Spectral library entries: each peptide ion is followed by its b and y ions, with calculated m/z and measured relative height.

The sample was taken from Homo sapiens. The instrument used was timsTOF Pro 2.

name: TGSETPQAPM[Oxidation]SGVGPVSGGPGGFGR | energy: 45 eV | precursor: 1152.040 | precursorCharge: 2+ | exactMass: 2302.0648
| m/z (Th) | Relative intensity | annotation |
| --- | --- | --- |
| 590.305 | 999 | y6 |
| 647.326 | 563 | y7 |
| 701.310 | 303 | b7 |
| 704.347 | 582 | y8 |
| 772.347 | 734 | b8 |
| 791.379 | 809 | y9 |
| 987.501 | 619 | y11 |
| 1016.435 | 411 | b10 |
| 1044.522 | 784 | y12 |
| 1200.612 | 519 | y14 |
| 1259.557 | 835 | b13 |
| 1531.732 | 322 | y17 |
END

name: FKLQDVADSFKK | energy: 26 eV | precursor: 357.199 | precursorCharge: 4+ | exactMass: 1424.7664
| m/z (Th) | Relative intensity | annotation |
| --- | --- | --- |
| 276.171 | 884 | b2 |
| 509.308 | 587 | y4 |
| 517.313 | 908 | b4 |
| 576.290 | 587 | b10²⁺ |
| 624.335 | 999 | y5 |
| 632.340 | 660 | b5 |
| 695.372 | 733 | y6 |
END

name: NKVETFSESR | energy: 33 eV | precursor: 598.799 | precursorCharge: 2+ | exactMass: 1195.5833
| m/z (Th) | Relative intensity | annotation |
| --- | --- | --- |
| 342.214 | 542 | b3 |
| 471.256 | 959 | b4 |
| 478.226 | 452 | y4 |
| 572.304 | 964 | b5 |
| 625.294 | 517 | y5 |
| 726.342 | 999 | y6 |
| 855.384 | 586 | y7 |
| 954.453 | 457 | y8 |
END

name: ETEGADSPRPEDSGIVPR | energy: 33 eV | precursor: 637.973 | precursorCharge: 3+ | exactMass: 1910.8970
| m/z (Th) | Relative intensity | annotation |
| --- | --- | --- |
| 272.172 | 506 | y2 |
| 488.199 | 44 | b5 |
| 541.346 | 445 | y5 |
| 655.347 | 999 | y12²⁺ |
| 712.860 | 716 | y13²⁺ |
| 748.379 | 406 | y14²⁺ |
| 841.411 | 663 | y16²⁺ |
END

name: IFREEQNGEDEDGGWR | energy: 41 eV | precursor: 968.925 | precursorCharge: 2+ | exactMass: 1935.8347
| m/z (Th) | Relative intensity | annotation |
| --- | --- | --- |
| 475.241 | 999 | y4 |
| 675.346 | 865 | b5 |
| 719.311 | 494 | y6 |
| 834.338 | 937 | y7 |
| 1218.539 | 484 | b10 |
| 1462.608 | 453 | b12 |
END

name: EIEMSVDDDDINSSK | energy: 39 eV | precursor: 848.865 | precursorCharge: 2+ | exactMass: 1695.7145
| m/z (Th) | Relative intensity | annotation |
| --- | --- | --- |
| 243.134 | 541 | b2 |
| 321.177 | 379 | y3 |
| 372.177 | 794 | b3 |
| 435.220 | 434 | y4 |
| 503.217 | 845 | b4 |
| 548.304 | 411 | y5 |
| 590.249 | 529 | b5 |
| 663.331 | 280 | y6 |
| 689.317 | 553 | b6 |
| 778.358 | 438 | y7 |
| 804.344 | 359 | b7 |
| 893.385 | 999 | y8 |
| 919.371 | 399 | b8 |
| 1008.412 | 557 | y9 |
| 1107.480 | 308 | y10 |
| 1149.425 | 371 | b10 |
| 1194.512 | 588 | y11 |
| 1262.509 | 604 | b11 |
| 1325.552 | 308 | y12 |
| 1454.595 | 280 | y13 |
END

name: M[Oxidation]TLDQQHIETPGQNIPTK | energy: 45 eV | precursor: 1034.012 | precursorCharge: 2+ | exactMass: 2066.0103
| m/z (Th) | Relative intensity | annotation |
| --- | --- | --- |
| 345.213 | 714 | y3 |
| 477.201 | 999 | b4 |
| 733.319 | 200 | b6 |
| 955.521 | 792 | y9 |
| 1334.706 | 528 | y12 |
END

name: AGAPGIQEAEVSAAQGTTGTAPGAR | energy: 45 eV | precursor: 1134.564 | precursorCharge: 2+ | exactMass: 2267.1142
| m/z (Th) | Relative intensity | annotation |
| --- | --- | --- |
| 400.230 | 999 | y4 |
| 595.320 | 694 | b7 |
| 795.400 | 759 | b9 |
| 1023.511 | 688 | b11 |
| 1181.580 | 435 | b13 |
| 1245.618 | 610 | y14 |
| 1380.675 | 65 | b15 |
END

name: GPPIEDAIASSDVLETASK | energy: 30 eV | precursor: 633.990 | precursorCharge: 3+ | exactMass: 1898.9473
| m/z (Th) | Relative intensity | annotation |
| --- | --- | --- |
| 252.134 | 647 | b3 |
| 365.218 | 841 | b4 |
| 406.230 | 535 | y4 |
| 494.261 | 481 | b5 |
| 535.272 | 999 | y5 |
| 648.356 | 415 | y6 |
| 680.325 | 568 | b7 |
| 747.425 | 444 | y7 |
| 793.409 | 642 | b8 |
| 862.452 | 444 | y8 |
| 864.446 | 232 | b9 |
| 949.484 | 299 | y9 |
| 1036.516 | 738 | y10 |
| 1038.510 | 386 | b11 |
| 1107.553 | 41 | y11 |
| 1153.537 | 419 | b12 |
END

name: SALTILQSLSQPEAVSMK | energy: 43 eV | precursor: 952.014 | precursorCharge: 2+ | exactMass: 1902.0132
| m/z (Th) | Relative intensity | annotation |
| --- | --- | --- |
| 365.185 | 339 | y3 |
| 486.292 | 557 | b5 |
| 535.291 | 373 | y5 |
| 599.376 | 775 | b6 |
| 727.435 | 448 | b7 |
| 761.386 | 999 | y7 |
| 814.467 | 959 | b8 |
| 976.477 | 620 | y9 |
| 1089.561 | 655 | y10 |
| 1176.593 | 448 | y11 |
END

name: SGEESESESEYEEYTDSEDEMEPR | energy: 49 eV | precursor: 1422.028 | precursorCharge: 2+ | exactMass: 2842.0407
| m/z (Th) | Relative intensity | annotation |
| --- | --- | --- |
| 661.297 | 999 | y5 |
| 776.324 | 931 | y6 |
| 992.399 | 404 | y8 |
| 1107.426 | 739 | y9 |
| 1343.476 | 308 | b12 |
END

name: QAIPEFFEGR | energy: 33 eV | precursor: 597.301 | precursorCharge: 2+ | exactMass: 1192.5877
| m/z (Th) | Relative intensity | annotation |
| --- | --- | --- |
| 313.187 | 113 | b3 |
| 361.183 | 196 | y3 |
| 508.251 | 217 | y4 |
| 539.282 | 164 | b5 |
| 655.320 | 219 | y5 |
| 784.362 | 222 | y6 |
| 833.419 | 97 | b7 |
| 881.415 | 999 | y7 |
| 994.499 | 206 | y8 |
| 1065.536 | 51 | y9 |
END

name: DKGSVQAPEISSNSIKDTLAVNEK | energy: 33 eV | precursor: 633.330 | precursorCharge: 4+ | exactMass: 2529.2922
| m/z (Th) | Relative intensity | annotation |
| --- | --- | --- |
| 301.151 | 685 | b3 |
| 308.158 | 689 | b6²⁺ |
| 388.183 | 572 | b4 |
| 390.198 | 583 | y3 |
| 487.251 | 445 | b5 |
| 489.267 | 328 | y4 |
| 513.267 | 539 | b10²⁺ |
| 556.783 | 500 | b11²⁺ |
| 560.304 | 438 | y5 |
| 615.310 | 999 | b6 |
| 666.362 | 430 | y12²⁺ |
| 673.388 | 777 | y6 |
| 686.347 | 787 | b7 |
| 709.878 | 489 | y13²⁺ |
| 753.394 | 642 | y14²⁺ |
| 774.436 | 376 | y7 |
| 809.936 | 292 | y15²⁺ |
| 874.457 | 587 | y16²⁺ |
| 889.463 | 423 | y8 |
| 912.442 | 408 | b9 |
| 922.984 | 131 | y17²⁺ |
| 929.463 | 303 | b18²⁺ |
| 958.502 | 839 | y18²⁺ |
| 1017.557 | 288 | y9 |
| 1025.526 | 168 | b10 |
END